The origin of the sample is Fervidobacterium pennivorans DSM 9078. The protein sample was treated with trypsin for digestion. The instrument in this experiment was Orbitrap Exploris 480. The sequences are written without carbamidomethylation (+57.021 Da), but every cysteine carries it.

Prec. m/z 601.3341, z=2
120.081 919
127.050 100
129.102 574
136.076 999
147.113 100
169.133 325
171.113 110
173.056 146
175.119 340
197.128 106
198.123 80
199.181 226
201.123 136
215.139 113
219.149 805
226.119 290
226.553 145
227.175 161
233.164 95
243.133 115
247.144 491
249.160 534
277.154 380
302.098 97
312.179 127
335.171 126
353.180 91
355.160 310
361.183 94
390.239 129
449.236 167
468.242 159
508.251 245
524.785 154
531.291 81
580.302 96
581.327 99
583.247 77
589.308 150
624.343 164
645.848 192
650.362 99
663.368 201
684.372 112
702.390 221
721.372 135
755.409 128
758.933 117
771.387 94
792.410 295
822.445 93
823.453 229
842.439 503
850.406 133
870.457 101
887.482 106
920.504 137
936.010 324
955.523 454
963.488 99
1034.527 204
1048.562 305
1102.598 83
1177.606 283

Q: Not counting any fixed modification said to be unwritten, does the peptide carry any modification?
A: No, nothing to report.

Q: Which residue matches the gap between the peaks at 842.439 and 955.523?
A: For a gap of 113.084, the match is leucine or isoleucine (L/I), with residue mass 113.084.

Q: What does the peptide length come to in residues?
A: Peptide length = 10 residues.

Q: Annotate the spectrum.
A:
147.113 → y1
684.372 → y5
755.409 → y6
842.439 → y7
955.523 → y8
1102.598 → y9
247.144 → b2
129.102 → y1-H2O
219.149 → a2
120.081 → immonium F
136.076 → immonium Y

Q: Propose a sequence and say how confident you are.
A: VFLSAFNYIK
Posterior probability: 99%

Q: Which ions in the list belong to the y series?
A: y1, y5, y6, y7, y8 and y9.